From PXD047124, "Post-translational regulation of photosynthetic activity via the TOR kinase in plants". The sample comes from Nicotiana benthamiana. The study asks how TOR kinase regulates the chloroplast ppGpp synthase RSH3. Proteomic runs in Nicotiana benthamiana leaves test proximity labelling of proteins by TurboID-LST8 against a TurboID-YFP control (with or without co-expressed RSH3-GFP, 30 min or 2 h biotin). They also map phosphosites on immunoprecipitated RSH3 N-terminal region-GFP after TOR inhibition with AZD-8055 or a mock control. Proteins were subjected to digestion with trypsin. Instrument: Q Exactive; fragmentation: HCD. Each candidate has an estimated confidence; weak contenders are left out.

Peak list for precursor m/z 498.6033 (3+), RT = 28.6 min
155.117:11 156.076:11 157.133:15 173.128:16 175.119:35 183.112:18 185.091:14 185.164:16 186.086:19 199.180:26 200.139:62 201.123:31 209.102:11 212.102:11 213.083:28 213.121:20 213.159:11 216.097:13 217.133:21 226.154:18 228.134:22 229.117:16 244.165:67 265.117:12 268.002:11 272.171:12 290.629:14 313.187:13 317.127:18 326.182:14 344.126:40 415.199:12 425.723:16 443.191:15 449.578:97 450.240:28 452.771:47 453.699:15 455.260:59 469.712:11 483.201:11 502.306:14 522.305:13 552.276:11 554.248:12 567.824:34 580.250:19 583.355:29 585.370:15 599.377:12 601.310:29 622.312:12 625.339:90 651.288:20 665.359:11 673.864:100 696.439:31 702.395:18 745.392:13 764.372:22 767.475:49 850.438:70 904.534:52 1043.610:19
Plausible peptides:
1. FPDMVHALKPNPK	very high, 99%
Mods: none; Monoisotopic mass: 1492.7861 Da; Precursor error: +1.3 ppm; Explained intensity: 50%; Bond coverage: 10 of 12; Measured neutral mass: 1492.788 Da; Order not shown by the fragments: P10-N11, P12-K13
Fragment annotation: 244.17 -> y2 +PK, 455.26 -> y4 +PN, 228.13 -> y4 2+, 583.36 -> y5 +K, 696.44 -> y6 +L, 767.48 -> y7 +A, 904.53 -> y8 +H, 452.77 -> y8 2+, 502.31 -> y9 2+ +V, 567.82 -> y10 2+ +M, 625.34 -> y11 2+ +D, 673.86 -> y12 2+ +P, 449.58 -> y12 3+, 226.15 -> y2-H2O, 217.13 -> a2, 344.13 -> internal PDM, 443.19 -> internal PDMV, 483.20 -> internal DMVH, 580.25 -> internal PDMVH, 651.29 -> internal PDMVHA